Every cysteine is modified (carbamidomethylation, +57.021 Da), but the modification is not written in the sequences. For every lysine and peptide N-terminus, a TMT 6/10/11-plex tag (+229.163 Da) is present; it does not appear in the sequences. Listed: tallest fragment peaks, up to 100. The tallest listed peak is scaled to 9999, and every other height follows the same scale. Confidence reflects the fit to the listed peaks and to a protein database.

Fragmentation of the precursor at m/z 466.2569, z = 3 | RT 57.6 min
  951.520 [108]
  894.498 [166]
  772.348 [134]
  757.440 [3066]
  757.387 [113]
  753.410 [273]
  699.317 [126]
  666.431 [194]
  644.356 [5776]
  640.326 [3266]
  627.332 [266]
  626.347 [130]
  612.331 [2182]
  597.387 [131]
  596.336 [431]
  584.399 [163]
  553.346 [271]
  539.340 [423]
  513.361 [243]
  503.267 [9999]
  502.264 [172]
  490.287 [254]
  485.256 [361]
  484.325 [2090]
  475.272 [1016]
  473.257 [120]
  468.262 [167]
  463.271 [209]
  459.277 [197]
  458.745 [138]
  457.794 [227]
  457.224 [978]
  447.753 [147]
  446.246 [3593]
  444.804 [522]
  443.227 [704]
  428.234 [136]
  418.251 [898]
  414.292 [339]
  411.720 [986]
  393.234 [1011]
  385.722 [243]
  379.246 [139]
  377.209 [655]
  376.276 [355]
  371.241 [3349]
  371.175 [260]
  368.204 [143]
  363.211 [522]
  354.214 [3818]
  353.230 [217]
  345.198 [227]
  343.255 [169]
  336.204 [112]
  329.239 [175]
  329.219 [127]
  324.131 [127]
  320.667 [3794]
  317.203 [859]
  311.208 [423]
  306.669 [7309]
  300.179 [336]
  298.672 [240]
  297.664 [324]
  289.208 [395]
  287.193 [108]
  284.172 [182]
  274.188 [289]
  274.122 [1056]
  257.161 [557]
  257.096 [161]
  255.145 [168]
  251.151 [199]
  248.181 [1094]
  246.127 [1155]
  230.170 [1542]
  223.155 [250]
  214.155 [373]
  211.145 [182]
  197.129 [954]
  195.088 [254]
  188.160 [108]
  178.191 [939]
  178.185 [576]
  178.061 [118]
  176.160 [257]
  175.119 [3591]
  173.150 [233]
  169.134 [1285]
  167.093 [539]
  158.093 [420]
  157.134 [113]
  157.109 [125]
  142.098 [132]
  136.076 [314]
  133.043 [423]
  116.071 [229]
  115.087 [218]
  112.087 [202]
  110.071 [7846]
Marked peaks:
175.119  y1
274.188  y2
371.241  y3
484.325  y4
644.356  y5
757.440  y6
894.498  y7
447.753  y7(2+)
951.520  y8
317.203  b1
446.246  b2
503.267  b3
640.326  b4
320.667  b4(2+)
753.410  b5
377.209  b5(2+)
457.224  b6(2+)
157.109  y1-18
158.093  y1-17
257.161  y2-17
353.230  y3-18
354.214  y3-17
627.332  y5-17
428.234  b2-18
485.256  b3-18
368.204  b5-18(2+)
289.208  a1
418.251  a2
475.272  a3
612.331  a4
167.093  int. GH-28
169.134  int. PV-28
195.088  int. GH
197.129  int. PV
211.145  int. LP
223.155  int. HL-28
246.127  int. LC-28
251.151  int. HL
274.122  int. LC
324.131  int. EGH
371.175  int. CLP
110.071  immonium H
112.087  immonium R-17
133.043  immonium C(cam)
230.170  intact tag
Interpretation: SEGHLCLPVR
Estimated confidence: very high
Competing matches: none close
PTMs: only the fixed ones
Theoretical neutral mass: 1395.7496 Da
Mass error: -0.5 ppm
Bonds covered: 9 of 9
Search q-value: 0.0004

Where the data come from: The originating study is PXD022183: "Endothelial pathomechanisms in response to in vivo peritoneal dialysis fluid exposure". Sample origin: Homo sapiens. Micro-dissected arteriolar rings lysed in urea/thiourea/CHAPS buffer, FASP tryptic digestion, TMT 10-plex labelling, pooled, high-pH reverse-phase offline fractionation, low-pH nano-LC-MS/MS with data-dependent top-15 HCD on Orbitrap. The peptides come from proteins digested with trypsin. The fragmentation method was HCD, and the measurements were made on Q Exactive.